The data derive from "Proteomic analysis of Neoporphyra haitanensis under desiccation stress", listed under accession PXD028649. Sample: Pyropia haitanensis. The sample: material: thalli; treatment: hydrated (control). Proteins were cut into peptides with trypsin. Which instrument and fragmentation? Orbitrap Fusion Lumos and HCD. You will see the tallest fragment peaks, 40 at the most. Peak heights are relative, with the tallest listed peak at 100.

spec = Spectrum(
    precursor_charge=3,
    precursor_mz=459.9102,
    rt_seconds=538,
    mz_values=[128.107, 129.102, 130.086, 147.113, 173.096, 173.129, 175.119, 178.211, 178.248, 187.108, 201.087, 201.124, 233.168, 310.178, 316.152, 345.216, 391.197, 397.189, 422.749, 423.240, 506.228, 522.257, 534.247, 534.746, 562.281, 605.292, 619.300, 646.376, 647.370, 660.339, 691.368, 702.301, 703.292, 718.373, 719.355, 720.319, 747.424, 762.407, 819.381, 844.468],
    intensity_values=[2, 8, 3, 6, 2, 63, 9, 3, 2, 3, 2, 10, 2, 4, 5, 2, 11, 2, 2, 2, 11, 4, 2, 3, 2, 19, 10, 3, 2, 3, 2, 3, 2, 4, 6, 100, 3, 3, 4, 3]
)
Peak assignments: {"129.102": "y1-H2O", "130.086": "y1-NH3", "147.113": "y1", "316.152": "b6 2+", "397.189": "b4", "422.749": "y8 2+", "522.257": "b10-H2O 2+", "534.247": "b5", "646.376": "y6", "747.424": "y7", "844.468": "y8"}
Best match: TSHAHPTLSEAVK (highly likely, 90%)
Modifications: none
Calculated monoisotopic mass: 1376.7048 Da
Error: +2.9 ppm
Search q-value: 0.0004
From protein: Uncharacterized protein (I4F81_012605, A0ACC3CJ65)
Position in protein: 796-808
Precursor neutral mass: 1376.709 Da
Residues whose order the peaks leave open: T1-A4, L8-V12